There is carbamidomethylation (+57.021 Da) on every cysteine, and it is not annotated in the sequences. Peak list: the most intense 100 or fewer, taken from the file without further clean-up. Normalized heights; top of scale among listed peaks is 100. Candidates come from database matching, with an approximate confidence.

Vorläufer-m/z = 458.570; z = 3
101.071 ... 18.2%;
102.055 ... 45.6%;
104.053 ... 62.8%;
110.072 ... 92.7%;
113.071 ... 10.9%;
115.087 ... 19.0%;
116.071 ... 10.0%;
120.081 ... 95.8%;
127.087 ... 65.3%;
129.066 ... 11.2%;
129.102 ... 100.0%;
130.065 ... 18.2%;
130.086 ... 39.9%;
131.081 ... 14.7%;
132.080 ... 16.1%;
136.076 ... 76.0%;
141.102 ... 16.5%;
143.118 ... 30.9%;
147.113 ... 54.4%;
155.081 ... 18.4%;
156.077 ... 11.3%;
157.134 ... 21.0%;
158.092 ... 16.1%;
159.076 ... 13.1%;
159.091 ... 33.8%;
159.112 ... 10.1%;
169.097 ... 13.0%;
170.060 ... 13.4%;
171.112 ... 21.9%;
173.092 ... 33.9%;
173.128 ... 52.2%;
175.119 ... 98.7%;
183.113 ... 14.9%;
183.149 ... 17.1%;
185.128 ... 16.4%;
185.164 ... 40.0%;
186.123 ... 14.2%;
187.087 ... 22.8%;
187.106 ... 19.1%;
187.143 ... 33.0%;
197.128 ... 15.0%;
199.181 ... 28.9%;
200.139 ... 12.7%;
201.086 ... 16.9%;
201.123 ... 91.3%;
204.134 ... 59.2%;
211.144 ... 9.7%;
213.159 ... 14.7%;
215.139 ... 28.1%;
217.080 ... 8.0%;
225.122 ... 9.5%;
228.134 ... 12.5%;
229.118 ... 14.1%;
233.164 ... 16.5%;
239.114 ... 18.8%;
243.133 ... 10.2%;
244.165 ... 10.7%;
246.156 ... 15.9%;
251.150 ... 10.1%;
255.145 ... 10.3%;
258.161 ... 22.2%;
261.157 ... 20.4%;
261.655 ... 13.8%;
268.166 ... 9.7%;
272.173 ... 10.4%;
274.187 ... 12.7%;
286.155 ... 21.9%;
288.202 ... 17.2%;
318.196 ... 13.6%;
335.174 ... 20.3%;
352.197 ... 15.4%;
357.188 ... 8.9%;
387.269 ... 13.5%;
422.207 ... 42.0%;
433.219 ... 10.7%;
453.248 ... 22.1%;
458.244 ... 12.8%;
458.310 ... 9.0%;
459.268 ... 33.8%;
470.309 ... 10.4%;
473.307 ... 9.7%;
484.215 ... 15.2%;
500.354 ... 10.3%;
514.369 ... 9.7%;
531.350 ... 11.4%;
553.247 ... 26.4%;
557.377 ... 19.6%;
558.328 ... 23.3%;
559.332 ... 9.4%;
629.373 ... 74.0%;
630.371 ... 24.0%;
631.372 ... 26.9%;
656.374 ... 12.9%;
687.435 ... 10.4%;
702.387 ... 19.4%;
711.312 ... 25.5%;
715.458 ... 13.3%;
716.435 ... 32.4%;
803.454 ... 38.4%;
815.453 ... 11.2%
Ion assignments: 147.11 (y1) | 204.13 (y2) | 335.17 (y3) | 422.21 (y4) | 553.25 (y5) | 711.31 (y7) | 215.14 (b2) | 352.20 (b3) | 453.25 (b4) | 129.10 (y1-H2O) | 130.09 (y1-NH3) | 186.12 (y2-H2O) | 187.11 (y2-NH3) | 197.13 (b2-H2O) | 187.14 (a2) | 104.05 (immonium M) | 110.07 (immonium H)
Suggested sequence: TLHTPLSAMSMGK
Probability correct: 0.99
Elemental formula: C58H100N16O18S2 | Monoisotopic mass: 1372.6843 Da | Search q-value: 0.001 | Observed mass: 1372.688 Da

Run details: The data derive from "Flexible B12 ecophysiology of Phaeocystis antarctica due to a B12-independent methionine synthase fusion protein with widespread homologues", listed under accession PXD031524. Sample origin: Phaeocystis antarctica. The study examines how the Antarctic haptophyte Phaeocystis antarctica responds to a matrix of iron and vitamin B12 conditions, testing whether it requires B12. Cultures were analysed by label-free shotgun proteomics with proteogenomics, which detected a B12-independent methionine synthase fusion protein (MetE-fusion). The protease here was trypsin. The spectra were recorded on Q Exactive.